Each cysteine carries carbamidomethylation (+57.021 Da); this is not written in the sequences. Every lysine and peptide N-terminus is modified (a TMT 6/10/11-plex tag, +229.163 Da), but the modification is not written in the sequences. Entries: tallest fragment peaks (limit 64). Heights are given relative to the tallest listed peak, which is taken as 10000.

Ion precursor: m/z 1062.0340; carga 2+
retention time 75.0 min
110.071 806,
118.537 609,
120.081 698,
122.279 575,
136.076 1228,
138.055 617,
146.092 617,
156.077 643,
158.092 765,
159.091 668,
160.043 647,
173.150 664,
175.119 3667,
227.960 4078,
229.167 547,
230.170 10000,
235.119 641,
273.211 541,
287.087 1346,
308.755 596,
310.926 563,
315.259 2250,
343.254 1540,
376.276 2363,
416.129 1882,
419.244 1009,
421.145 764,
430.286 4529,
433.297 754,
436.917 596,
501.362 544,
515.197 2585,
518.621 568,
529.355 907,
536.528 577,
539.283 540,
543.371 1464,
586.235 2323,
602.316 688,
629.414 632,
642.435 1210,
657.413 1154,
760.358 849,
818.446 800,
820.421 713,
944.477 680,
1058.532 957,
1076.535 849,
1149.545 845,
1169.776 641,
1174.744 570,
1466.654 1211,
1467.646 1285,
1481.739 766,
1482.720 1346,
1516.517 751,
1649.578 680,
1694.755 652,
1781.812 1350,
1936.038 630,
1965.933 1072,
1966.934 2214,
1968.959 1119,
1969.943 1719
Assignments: 175.119 [y(1) +R], 419.244 [y(3) +LM], 1466.654 [y(12)], 343.254 [b(1) +L], 430.286 [b(2) +S], 529.355 [b(3) +V], 657.413 [b(4) +Q], 1076.535 [b(7) +CVC], 158.092 [y(1)-NH3], 1058.532 [b(7)-H2O], 315.259 [a(1)], 501.362 [a(3)], 629.414 [a(4)], 230.170 [intact tag], 1467.646 [y(12) M+1]
Candidate sequences:
#1 LSVQCVCNTGVQELMR	highly likely
Monoisotopic mass: 2122.0536 Da
Precursor mass error: -0.1 ppm
Neutral mass: 2122.053 Da
Order taken from the database: C5-C7, N8-E13, L14-M15

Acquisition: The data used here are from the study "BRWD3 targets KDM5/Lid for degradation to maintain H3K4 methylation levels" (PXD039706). Biological source: Drosophila melanogaster. Recorded for this sample: material: embryos; time: 18-24 h after egg laying; extract: anti-HA immunoprecipitation; mixed conditions: BRWD3-HA IP and Oregon-R control IP, 3 replicates each. Digest: trypsin. Precursors were fragmented using HCD; instrument: Orbitrap Fusion.